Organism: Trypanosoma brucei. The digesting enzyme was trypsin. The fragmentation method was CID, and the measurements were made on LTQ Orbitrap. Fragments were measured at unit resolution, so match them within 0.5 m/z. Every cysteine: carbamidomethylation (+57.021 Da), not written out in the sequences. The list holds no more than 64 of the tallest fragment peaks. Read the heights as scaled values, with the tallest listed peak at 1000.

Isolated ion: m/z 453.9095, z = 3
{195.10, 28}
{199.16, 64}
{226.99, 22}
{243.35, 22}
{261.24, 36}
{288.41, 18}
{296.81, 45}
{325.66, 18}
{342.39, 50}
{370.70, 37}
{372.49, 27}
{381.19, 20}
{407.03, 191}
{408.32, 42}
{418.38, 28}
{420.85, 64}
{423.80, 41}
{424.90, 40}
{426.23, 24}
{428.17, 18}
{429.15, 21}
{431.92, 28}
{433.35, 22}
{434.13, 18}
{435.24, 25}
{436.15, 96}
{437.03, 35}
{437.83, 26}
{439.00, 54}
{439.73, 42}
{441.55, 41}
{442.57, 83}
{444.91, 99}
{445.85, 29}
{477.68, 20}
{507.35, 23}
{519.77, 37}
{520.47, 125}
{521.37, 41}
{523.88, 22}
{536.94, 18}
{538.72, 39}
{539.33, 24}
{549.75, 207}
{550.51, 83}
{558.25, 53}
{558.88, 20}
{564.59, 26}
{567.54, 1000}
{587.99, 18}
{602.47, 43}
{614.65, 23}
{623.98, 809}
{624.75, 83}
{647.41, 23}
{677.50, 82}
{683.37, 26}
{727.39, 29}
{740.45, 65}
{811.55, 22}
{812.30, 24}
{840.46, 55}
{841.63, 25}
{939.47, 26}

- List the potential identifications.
  ILGHGAAGYLMEK (confident)

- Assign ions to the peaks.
  520.47 y4, 683.37 y5, 740.45 y6, 811.55 y7, 939.47 y9, 567.54 y11++, 623.98 y12++, 677.50 b8, 840.46 b9, 420.85 b9++, 521.37 y4 isotope, 841.63 b9 isotope

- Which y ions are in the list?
  y4, y5, y6, y7, y9, y11 and y12.